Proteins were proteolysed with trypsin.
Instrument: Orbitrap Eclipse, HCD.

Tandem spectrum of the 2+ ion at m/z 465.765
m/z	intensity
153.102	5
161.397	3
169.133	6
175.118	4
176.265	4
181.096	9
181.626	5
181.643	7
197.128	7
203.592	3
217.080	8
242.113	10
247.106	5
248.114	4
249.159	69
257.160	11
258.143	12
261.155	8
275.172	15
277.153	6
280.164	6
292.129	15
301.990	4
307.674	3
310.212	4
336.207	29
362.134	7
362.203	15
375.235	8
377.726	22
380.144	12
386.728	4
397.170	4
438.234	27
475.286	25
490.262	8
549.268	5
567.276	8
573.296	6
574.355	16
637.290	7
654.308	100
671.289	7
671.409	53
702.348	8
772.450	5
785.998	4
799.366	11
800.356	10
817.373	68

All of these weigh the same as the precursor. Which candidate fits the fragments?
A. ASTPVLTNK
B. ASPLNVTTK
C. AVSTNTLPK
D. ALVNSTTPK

The answer is A.

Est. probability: 99%
Peak identities: y2 (261.155) | y3 (362.203) | y4 (475.286) | y5 (574.355) | y6 (671.409) | y6++ (336.207) | y7 (772.450) | y7++ (386.728) | y7-H2O++ (377.726) | b3-H2O (242.113) | b5-H2O (438.234) | int. PVL (310.212)